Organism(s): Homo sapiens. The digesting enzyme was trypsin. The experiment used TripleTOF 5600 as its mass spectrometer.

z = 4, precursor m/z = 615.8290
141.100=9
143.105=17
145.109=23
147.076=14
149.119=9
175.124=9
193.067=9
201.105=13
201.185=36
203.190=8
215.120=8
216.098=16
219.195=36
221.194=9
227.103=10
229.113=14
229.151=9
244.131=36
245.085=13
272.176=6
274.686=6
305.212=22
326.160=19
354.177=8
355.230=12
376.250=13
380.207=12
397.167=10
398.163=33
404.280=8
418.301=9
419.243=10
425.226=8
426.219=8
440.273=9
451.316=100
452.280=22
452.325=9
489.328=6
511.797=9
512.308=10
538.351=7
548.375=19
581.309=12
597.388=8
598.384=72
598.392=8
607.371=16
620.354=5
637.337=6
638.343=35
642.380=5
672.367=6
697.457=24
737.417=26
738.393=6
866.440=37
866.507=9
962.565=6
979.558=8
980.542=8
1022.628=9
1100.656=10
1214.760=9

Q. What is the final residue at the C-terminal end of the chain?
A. K = lysine.

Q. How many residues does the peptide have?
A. The peptide has 16 residues.

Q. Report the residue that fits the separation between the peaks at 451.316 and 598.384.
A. The residue mass of phenylalanine (F) is 147.068, which matches the gap of 147.068.

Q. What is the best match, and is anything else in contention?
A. (+304.21)-FEGVELNTDEPPMVFK(+304.21), 99%

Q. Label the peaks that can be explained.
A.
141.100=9 ?
143.105=17 ?
145.109=23 ?
147.076=14 ?
149.119=9 ?
175.124=9 ?
193.067=9 ?
201.105=13 ?
201.185=36 ?
203.190=8 ?
215.120=8 ?
216.098=16 ?
219.195=36 ?
221.194=9 ?
227.103=10 ?
229.113=14 ?
229.151=9 ?
244.131=36 ?
245.085=13 ?
272.176=6 ?
274.686=6 ?
305.212=22 cleaved tag
326.160=19 ?
354.177=8 ?
355.230=12 ?
376.250=13 ?
380.207=12 ?
397.167=10 ?
398.163=33 ?
404.280=8 ?
418.301=9 ?
419.243=10 ?
425.226=8 ?
426.219=8 ?
440.273=9 ?
451.316=100 y(1)
452.280=22 b(1)
452.325=9 ?
489.328=6 ?
511.797=9 y(6) 2+
512.308=10 ?
538.351=7 ?
548.375=19 ?
581.309=12 ?
597.388=8 ?
598.384=72 y(2)
598.392=8 ?
607.371=16 ?
620.354=5 ?
637.337=6 ?
638.343=35 b(3)
642.380=5 ?
672.367=6 ?
697.457=24 y(3)
737.417=26 b(4)
738.393=6 ?
866.440=37 b(5)
866.507=9 ?
962.565=6 ?
979.558=8 b(6)
980.542=8 ?
1022.628=9 ?
1100.656=10 ?
1214.760=9 ?